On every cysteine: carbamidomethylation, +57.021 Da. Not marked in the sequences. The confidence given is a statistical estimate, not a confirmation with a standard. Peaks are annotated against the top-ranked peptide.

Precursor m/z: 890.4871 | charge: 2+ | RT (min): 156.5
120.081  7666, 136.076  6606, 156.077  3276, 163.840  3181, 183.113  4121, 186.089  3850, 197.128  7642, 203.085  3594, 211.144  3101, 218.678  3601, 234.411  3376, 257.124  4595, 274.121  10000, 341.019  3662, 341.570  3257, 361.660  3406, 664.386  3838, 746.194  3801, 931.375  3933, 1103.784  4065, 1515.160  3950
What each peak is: 156.077 (y1); 203.085 (b2); 257.124 (y2); 274.121 (b3)
Best candidate: MAALIQSGLDLSPIITH - about even
Neutral mass: 1778.960 Da

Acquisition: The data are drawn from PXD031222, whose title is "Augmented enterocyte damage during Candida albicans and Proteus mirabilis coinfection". The study covers Candida albicans and Proteus mirabilis HI4320. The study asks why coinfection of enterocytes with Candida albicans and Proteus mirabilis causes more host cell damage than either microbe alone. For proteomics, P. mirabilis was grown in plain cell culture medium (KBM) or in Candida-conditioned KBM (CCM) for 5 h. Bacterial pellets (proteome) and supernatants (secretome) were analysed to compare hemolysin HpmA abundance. Sample conditions: strain: HI4320; medium: KBM cell culture medium; treatment: none (unconditioned medium); time: 5 h. The enzyme used for digestion was trypsin. These spectra were measured on Q Exactive HF.